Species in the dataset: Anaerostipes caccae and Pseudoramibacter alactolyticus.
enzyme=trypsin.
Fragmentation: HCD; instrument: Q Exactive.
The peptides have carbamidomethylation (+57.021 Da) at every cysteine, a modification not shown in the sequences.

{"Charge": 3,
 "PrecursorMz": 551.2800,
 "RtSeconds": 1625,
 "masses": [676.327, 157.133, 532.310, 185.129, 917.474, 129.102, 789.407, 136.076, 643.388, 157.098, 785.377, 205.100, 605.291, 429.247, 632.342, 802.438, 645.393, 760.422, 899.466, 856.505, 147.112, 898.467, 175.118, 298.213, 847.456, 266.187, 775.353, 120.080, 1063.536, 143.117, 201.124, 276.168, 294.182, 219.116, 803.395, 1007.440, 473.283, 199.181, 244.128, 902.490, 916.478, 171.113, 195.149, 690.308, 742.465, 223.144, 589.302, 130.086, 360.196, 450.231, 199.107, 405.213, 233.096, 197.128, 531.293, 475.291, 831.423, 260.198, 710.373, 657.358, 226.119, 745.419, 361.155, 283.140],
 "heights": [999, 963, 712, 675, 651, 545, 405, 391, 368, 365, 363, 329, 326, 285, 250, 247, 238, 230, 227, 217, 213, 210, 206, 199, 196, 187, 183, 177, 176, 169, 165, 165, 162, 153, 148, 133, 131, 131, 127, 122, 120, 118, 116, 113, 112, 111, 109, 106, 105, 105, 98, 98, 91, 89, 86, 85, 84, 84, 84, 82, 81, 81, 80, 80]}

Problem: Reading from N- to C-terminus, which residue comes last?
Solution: K, that is, lysine.

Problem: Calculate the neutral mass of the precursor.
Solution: 1650.818 Da. Working: subtract the proton mass 1.00728 from the m/z, then multiply by 3.

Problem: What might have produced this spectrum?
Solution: TMDKISESDIGSQLK
Match probability: 99%
Next best: none

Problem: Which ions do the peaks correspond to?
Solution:
b6 676.327
y5 532.310
y1-H2O 129.102
a2 205.100
y6 645.393
y7 760.422
y1 147.112
y8 847.456
y10 1063.536
b9 1007.440
b5 589.302
y1-NH3 130.086
b2 233.096
y4 475.291
y2 260.198
y13²⁺ 710.373
Looks chimeric with: M[+15.9949]VNVGIIGAGR [z=2] - y1 175.118, b3 361.155, y5 473.283, y7 643.388, y9 856.505